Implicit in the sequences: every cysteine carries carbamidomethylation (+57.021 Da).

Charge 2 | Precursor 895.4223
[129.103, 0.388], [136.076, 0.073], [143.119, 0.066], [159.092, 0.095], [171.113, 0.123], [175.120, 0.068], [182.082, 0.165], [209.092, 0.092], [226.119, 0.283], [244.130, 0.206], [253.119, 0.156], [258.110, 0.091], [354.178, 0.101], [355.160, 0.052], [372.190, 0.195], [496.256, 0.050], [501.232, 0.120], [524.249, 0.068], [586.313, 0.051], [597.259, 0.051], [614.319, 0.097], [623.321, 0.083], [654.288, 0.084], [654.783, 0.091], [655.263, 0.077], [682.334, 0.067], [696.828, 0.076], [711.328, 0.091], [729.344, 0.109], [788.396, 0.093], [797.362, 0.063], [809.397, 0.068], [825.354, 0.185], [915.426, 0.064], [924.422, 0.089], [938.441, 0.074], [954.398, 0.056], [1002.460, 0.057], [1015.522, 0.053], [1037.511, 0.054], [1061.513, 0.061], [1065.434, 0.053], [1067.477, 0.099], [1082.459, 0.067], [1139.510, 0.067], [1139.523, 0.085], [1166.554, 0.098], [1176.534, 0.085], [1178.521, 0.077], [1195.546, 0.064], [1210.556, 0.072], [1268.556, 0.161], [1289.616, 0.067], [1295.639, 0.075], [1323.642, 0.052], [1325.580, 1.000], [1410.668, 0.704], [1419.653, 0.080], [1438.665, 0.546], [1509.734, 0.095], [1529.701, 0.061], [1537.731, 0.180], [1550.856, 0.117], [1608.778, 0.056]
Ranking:
  DKQELDWSHEGIVAY (99%)
Cleavages seen: 13 of 14
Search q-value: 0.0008
Source protein: Cytochrome bc1 complex Rieske iron-sulfur subunit (aioB, A0ABY3Z8I0)
Location: 263-277
Protein's organism: Streptomyces rimosus
Measured neutral mass: 1788.830 Da
Peptide ends: one end was not made by the enzyme
Ions assigned:
m/z 136.076: imm Y
m/z 143.119: int GI-CO
m/z 159.092: imm W
m/z 171.113: int GI
m/z 182.082: y_1
m/z 226.119: b_2-H2O
m/z 244.130: b_2
m/z 253.119: y_2
m/z 258.110: int QE
m/z 354.178: b_3-H2O
m/z 355.160: b_3-NH3
m/z 372.190: b_3
m/z 501.232: b_4
m/z 614.319: b_5
m/z 654.288: b_11-H2O 2+
m/z 654.783: b_11-NH3 2+
m/z 711.328: b_6-H2O
m/z 729.344: b_6
m/z 788.396: y_7
m/z 915.426: b_7
m/z 1002.460: b_8
m/z 1061.513: y_9
m/z 1139.510: b_9
m/z 1176.534: y_10
m/z 1268.556: b_10
m/z 1289.616: y_11
m/z 1325.580: b_11
m/z 1410.668: a_12
m/z 1438.665: b_12
m/z 1509.734: a_13
m/z 1529.701: y_13-NH3
m/z 1537.731: b_13
m/z 1608.778: b_14

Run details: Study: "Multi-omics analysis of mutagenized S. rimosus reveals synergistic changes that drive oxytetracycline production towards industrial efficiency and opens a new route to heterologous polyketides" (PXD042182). The material is from Streptomyces rimosus subsp. rimosus. Sample details: material: cells. Enzyme: trypsin. MS instrument: Q Exactive HF. These are deconvoluted peaks, so an ion of higher charge, the precursor included, can appear at its 1+ m/z.